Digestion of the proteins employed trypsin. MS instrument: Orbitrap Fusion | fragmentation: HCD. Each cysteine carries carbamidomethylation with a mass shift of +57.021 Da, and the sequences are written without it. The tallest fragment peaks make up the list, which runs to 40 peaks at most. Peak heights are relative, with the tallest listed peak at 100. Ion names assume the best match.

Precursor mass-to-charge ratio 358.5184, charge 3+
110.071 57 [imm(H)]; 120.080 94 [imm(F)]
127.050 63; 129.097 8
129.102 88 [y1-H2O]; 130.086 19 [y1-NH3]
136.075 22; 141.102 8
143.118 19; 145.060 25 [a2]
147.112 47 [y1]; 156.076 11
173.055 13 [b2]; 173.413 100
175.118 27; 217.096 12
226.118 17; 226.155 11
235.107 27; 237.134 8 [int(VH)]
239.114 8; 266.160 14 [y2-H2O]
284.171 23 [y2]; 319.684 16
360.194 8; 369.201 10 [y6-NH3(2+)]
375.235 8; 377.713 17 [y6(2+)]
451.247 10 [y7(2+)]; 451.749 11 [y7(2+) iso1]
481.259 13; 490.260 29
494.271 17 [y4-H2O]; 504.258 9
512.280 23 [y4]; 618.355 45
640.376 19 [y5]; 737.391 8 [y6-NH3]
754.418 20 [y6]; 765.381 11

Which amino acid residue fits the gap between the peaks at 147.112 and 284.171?
The match is histidine (H): gap 137.059, residue mass 137.059.

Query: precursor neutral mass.
That works out to 1072.533 Da: (m/z − 1.00728) × 3.

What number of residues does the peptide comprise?
A total of 9 residues.

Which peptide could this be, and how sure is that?
1) GDFNKEVHK [0.99]

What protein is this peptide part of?
Moesin (MSN, P26038), residues 135 to 143.

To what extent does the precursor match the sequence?
Theoretical m/z = 358.5173, thus error = +3.0 ppm.

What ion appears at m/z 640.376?
m/z 640.376 corresponds to y5, i.e. the last 5 residues (KEVHK), charge 1+.